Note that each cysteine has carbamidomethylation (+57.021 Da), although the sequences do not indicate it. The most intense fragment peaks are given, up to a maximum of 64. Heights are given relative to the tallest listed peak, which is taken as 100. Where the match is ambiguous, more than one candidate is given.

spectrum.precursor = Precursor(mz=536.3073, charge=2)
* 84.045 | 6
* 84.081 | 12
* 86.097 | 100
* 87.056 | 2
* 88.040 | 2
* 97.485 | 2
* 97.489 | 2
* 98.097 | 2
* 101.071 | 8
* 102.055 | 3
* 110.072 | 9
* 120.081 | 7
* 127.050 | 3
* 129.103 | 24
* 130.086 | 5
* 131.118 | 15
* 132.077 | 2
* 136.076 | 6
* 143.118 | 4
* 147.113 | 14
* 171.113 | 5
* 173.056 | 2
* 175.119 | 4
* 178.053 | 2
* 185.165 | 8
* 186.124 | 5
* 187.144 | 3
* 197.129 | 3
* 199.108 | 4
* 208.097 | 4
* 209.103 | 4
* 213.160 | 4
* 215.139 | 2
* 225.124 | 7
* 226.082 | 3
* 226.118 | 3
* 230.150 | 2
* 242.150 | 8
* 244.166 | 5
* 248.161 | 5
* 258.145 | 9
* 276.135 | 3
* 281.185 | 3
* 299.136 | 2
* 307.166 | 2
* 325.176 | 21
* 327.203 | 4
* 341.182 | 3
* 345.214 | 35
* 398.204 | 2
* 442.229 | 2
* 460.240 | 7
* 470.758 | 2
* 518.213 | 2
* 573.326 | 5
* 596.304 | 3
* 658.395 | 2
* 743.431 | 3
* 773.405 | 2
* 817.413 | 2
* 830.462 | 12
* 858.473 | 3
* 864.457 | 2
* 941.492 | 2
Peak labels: 147.113 = y1, 248.161 = y2, 345.214 = y3, 460.240 = y4, 573.326 = y5, 743.431 = y7, 830.462 = y8, 242.150 = b2, 129.103 = y1-H2O, 130.086 = y1-NH3, 230.150 = y2-H2O, 327.203 = y3-H2O, 442.229 = y4-H2O, 941.492 = y9-NH3, 470.758 = y9-H2O^2+, 225.124 = b2-NH3, 143.118 = internal GI-CO, 171.113 = internal GI, 199.108 = internal PT, 258.145 = internal SGI, 84.045 = imm(Q-NH3), 84.081 = imm(K-NH3), 86.097 = imm(L/I), 88.040 = imm(D), 101.071 = imm(Q)
Ranked matches: {"IQSGIIDPTK": "99%"}
Formula: C47H82N12O16 | Theoretical neutral mass: 1070.5972 Da | Explained intensity: 65% | Bonds covered: 7 of 9 | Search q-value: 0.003 | Measured neutral mass: 1070.600 Da | Cleavage: one end was not made by the enzyme

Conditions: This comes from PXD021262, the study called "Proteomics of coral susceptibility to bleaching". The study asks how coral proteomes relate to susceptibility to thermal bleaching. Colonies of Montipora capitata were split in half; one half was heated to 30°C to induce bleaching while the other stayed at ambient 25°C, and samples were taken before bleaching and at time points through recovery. Sample details: organism: Montipora capitata; material: coral tissue and skeletal matrix. Digestion of the proteins employed trypsin. MS2 spectra: HCD, acquired on Q Exactive.